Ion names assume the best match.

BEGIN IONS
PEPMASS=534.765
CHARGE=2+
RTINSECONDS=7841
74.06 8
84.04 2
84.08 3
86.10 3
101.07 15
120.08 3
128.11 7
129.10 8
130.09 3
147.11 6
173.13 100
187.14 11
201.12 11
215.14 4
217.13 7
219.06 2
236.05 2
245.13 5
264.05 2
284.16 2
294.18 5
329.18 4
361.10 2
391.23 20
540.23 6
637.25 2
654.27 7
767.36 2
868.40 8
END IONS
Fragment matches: y1 +K = 147.11; y2 +F = 294.18; y3 +P = 391.23; y4 +C[+45.9877] = 540.23; y5 +N = 654.27; y6 +I = 767.36; y7 +T = 868.40; b2 +TV = 201.12; y1-H2O = 129.10; y1-NH3 = 130.09; y5-NH3 = 637.25; b3-H2O = 284.16; a1 = 74.06; a2 = 173.13; internal TI-CO = 187.14; internal TI = 215.14; internal PF-CO = 217.13; internal NC[+45.9877]-CO = 236.05; internal PF = 245.13; internal NC[+45.9877] = 264.05; internal TIN = 329.18; internal NC[+45.9877]P = 361.10; immonium K-NH3 = 84.08; immonium L/I = 86.10; immonium F = 120.08
Plausible peptides:
- TVTINC[+45.9877]PFK [secure]
Modifications: methylthio (MMTS) blocking on C6
Monoisotopic mass: 1067.5144 Da
From protein: Polymeric immunoglobulin receptor (PIGR, P01833)
Residues: 147-155
Protein's organism: Homo sapiens

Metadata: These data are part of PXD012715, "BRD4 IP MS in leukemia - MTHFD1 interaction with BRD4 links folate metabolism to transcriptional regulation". The material is from Homo sapiens. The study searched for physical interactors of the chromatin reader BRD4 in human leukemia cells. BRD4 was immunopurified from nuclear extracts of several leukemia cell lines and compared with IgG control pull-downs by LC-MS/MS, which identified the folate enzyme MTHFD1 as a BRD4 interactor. Conditions of this sample: material: nuclear extract of leukemia cells; treatment: IgG control pull-down; extract: BRD4 immunopurification, on-bead digest. Protease: trypsin. Fragmentation: HCD; instrument: Q Exactive.